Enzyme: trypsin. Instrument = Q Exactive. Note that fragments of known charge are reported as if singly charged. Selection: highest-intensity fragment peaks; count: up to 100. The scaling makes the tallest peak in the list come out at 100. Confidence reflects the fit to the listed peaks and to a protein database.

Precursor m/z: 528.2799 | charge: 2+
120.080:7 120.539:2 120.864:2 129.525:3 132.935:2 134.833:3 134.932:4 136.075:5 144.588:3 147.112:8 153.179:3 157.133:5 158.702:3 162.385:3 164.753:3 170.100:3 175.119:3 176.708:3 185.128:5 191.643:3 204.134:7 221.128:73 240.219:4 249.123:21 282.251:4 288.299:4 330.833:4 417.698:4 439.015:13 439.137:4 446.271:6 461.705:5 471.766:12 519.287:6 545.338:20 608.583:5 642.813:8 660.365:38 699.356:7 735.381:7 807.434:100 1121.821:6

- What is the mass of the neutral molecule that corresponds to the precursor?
  Mass (neutral) 1054.545 Da, computed as (m/z − 1.00728) × 2.

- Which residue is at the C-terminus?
  That is arginine (R).

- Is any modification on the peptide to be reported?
  None to report.

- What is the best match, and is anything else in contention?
  TFFDVSALR, probability 99%

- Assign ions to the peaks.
  175.119: y1; 446.271: y4; 545.338: y5; 660.365: y6; 807.434: y7; 249.123: b2; 221.128: a2; 157.133: internal AL-CO; 185.128: internal AL; 120.080: imm. F

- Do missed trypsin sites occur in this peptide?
  No, none.

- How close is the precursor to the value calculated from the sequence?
  Computed m/z 528.2796, giving +0.5 ppm error.

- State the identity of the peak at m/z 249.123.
  Peak m/z 249.123 -> b2: the first 2 residues (TF), charge 1+.